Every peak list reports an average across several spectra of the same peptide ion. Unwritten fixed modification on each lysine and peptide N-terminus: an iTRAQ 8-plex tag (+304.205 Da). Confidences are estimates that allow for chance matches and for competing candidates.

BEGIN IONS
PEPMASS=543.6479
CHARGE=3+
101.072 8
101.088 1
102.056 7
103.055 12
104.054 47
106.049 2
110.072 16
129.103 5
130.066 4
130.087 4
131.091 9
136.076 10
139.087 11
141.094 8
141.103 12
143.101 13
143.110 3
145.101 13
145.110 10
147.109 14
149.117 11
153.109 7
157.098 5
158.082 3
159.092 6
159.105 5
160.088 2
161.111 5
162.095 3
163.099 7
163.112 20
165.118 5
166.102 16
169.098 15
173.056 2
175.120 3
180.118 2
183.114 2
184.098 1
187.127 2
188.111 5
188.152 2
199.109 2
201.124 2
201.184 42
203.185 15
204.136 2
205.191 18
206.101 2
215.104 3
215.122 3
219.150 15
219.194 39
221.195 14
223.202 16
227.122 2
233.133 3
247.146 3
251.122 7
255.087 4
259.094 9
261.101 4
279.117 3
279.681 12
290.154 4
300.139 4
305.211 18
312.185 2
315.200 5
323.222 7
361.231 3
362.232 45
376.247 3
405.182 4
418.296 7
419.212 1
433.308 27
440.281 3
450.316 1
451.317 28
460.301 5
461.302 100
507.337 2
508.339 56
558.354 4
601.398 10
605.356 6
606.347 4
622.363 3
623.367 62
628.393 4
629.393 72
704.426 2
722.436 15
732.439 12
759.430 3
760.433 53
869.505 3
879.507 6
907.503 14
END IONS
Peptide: GVPAMFVN(deam)GK
How sure: near certain, 99%
PTMs: deamidation on N8 | Theoretical neutral mass: 1627.9217 Da | Explained intensity: 56% | Source protein: Thiol:disulfide interchange protein DsbA (dsbA, P0AEG4) | Position in protein: 168-177 | Organism: Escherichia coli
Labelled peaks:
mz,ion
451.317,y1
508.339,y2
623.367,y3
312.185,y3++
722.436,y4
869.505,y5
362.232,b1
461.302,b2
558.354,b3
629.393,b4
760.433,b5
907.503,b6
605.356,y3-H2O
704.426,y4-H2O
433.308,a2
601.398,a4
732.439,a5
879.507,a6
141.103,PA-CO internal
169.098,PA internal
173.056,N(deam)G internal
215.104,VN(deam) internal
219.150,FV-CO internal
247.146,FV internal
251.122,MF-CO internal
279.117,MF internal
300.139,PAM internal
104.054,imm M
305.211,whole tag

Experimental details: Sample from Escherichia coli. The experiment used HCD for fragmentation.